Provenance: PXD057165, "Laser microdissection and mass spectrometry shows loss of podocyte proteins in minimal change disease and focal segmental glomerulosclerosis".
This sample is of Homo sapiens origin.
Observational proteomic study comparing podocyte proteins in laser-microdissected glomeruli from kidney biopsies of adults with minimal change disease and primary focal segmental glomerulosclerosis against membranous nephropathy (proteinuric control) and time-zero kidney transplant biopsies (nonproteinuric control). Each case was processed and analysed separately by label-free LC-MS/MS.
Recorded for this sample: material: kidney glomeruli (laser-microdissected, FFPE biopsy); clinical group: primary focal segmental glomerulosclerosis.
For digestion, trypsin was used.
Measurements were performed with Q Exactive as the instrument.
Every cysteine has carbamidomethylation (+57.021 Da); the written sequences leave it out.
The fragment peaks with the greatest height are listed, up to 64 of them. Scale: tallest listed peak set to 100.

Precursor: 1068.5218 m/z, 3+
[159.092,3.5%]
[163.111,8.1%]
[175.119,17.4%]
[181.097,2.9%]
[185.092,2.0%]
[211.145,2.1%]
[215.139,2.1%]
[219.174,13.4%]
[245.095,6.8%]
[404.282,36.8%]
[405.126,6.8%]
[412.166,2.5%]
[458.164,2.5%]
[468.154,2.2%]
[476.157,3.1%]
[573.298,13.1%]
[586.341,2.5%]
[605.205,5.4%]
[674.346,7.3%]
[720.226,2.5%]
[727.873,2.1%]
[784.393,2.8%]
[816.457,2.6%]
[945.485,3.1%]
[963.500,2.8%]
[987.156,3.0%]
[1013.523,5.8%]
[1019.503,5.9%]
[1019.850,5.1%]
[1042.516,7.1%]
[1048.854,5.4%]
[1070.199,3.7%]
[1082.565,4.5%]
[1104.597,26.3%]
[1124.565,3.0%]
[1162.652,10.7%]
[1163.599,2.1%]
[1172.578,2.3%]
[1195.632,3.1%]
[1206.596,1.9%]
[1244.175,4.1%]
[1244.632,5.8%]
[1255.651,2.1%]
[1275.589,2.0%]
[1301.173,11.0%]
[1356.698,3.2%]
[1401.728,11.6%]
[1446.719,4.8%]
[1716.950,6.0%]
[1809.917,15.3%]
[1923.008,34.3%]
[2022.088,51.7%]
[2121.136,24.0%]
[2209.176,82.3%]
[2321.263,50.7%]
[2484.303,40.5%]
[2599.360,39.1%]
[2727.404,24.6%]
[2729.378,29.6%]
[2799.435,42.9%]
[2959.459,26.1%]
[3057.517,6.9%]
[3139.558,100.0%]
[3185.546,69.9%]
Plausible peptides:
  MP[Oxidation]CAEDYLSVVLNQLCVLHEK[Methyl]TPVSDR - low
  M[Oxidation]PCAEDYLSVVLNQLCVLHEK[Methyl]TPVSDR - very low
Positional isomers that this scan does not fully resolve.
Protein: Albumin (ALB, P02768)
Protein positions: 470-496
Taxon: Homo sapiens
Explained peaks (first sequence):
175.119: y1
573.298: y5
674.346: y6
816.457: y7
945.485: y8
1082.565: y9
1195.632: y10
727.873: y12 2+
1809.917: y15
1923.008: y16
2022.088: y17
2121.136: y18
1104.597: y19 2+
2321.263: y20
2484.303: y21
2599.360: y22
2799.435: y24
2959.459: y25
987.156: y25 3+
245.095: b2
405.126: b3
476.157: b4
605.205: b5
720.226: b6